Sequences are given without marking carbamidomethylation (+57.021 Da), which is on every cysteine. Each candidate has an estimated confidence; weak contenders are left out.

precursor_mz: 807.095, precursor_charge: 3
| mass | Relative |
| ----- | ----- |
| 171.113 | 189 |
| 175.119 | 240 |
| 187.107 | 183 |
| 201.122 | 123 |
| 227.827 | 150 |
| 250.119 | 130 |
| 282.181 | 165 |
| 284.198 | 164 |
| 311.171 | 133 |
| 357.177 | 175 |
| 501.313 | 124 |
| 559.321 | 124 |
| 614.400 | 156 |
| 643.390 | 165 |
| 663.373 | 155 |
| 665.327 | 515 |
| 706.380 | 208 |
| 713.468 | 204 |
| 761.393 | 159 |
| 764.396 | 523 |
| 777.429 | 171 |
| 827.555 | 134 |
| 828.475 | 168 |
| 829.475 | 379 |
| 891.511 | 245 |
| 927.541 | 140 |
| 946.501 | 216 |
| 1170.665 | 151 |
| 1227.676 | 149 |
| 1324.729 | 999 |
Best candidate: HDIIDAVLSMPGNDDLVLLVNR, probable, 90%
Mods: none
Molecular formula: C105H175N29O34S
Share of listed intensity explained: 53%
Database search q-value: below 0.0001
Taxon: Paracoccus denitrificans
Neutral mass: 2418.263 Da
Identified fragments: 171.113 (int. AV) | 175.119 (y1) | 201.122 (int. LS) | 284.198 (int. AVL) | 501.313 (y4) | 614.400 (y5) | 665.327 (b6) | 713.468 (y6) | 764.396 (b7) | 946.501 (b9-H2O) | 1227.676 (y11) | 1324.729 (y12)

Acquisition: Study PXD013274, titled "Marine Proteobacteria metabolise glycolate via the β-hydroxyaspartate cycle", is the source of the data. Taxonomy: Paracoccus denitrificans PD1222. Sample conditions: strain: PD1222; material: cells; time: mid-exponential phase; extract: SDS lysate, tryptic peptides (SP3). Protein digestion was performed with trypsin. The peptides were measured on Q Exactive.